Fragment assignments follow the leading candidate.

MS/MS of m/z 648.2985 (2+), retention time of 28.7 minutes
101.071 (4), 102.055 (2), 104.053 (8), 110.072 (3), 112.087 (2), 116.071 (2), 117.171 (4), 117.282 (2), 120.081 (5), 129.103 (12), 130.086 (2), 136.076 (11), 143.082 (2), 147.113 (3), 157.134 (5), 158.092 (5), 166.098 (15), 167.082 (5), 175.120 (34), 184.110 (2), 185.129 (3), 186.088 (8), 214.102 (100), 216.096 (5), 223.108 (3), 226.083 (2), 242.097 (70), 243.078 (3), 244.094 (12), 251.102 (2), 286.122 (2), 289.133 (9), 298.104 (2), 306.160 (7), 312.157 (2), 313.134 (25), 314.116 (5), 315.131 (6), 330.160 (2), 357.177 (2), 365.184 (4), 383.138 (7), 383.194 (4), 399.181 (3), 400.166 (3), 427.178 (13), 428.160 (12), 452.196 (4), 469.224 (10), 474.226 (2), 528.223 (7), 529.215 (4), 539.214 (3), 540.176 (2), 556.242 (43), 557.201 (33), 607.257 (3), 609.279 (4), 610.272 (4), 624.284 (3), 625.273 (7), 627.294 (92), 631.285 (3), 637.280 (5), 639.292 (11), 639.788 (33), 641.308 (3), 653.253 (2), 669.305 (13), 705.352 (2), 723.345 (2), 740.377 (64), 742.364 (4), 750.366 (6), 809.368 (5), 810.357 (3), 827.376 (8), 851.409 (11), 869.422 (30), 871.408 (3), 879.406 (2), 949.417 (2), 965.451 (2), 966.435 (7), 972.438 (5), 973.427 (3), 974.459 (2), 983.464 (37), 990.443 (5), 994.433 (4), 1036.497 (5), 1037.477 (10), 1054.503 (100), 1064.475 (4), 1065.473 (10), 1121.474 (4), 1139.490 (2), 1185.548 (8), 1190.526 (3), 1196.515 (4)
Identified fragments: none made
Candidate: none found

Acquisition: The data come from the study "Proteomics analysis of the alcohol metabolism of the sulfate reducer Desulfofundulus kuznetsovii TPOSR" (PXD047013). The biological source of the sample is Desulfofundulus sp. TPOSR. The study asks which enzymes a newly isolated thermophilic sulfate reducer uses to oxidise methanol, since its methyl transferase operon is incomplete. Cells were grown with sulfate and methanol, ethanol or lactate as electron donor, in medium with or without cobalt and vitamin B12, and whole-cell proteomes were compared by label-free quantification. Conditions of this sample: strain: TPOSR (DSM 110707); genome: GCF_011393055.1; material: cells; treatment: lactate (20 mM) as electron donor; time: mid-exponential phase. Digestion: trypsin. Instrument used: Orbitrap Exploris 480. Fragmentation used: HCD.